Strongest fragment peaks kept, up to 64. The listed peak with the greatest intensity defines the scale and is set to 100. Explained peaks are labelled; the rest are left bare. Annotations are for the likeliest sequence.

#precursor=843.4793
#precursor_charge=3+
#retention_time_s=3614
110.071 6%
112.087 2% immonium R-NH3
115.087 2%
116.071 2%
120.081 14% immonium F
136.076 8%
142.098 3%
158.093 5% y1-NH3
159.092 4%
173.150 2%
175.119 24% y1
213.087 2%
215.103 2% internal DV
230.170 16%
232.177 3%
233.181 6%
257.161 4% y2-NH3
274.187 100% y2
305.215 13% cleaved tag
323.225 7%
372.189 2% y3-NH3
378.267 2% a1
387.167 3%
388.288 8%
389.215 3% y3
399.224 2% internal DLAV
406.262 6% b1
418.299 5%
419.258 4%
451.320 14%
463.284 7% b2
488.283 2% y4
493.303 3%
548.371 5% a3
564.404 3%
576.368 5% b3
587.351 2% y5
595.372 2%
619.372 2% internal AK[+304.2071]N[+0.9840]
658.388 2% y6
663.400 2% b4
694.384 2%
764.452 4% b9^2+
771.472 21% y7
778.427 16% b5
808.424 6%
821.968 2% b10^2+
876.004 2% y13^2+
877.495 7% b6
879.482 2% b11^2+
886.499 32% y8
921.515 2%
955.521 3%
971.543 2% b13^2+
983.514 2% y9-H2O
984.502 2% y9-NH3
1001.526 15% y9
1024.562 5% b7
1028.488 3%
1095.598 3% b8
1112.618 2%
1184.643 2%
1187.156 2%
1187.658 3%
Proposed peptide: [+304.2071]-TGISDVFAK[+304.2071]N[+0.9840]DLAVVDVR, near certain
Modifications: a TMTpro tag on the N-terminus, a TMTpro tag on K9 and deamidation on N10 | Theoretical neutral mass: 2527.4143 Da | Error: +0.7 ppm | Share of listed intensity explained: 72% | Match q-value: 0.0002 | Taxon: Homo sapiens | Precursor neutral mass: 2527.416 Da | Stretches of unproven order: none

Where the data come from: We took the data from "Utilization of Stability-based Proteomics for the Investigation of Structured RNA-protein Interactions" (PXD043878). Sample: Homo sapiens. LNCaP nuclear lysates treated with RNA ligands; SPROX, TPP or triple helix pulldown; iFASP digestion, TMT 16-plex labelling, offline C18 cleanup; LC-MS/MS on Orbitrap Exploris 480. The sample: strain: LNCaP; material: nuclear lysate. Proteolysis: trypsin. MS2 spectra: HCD, acquired on Orbitrap Exploris 480.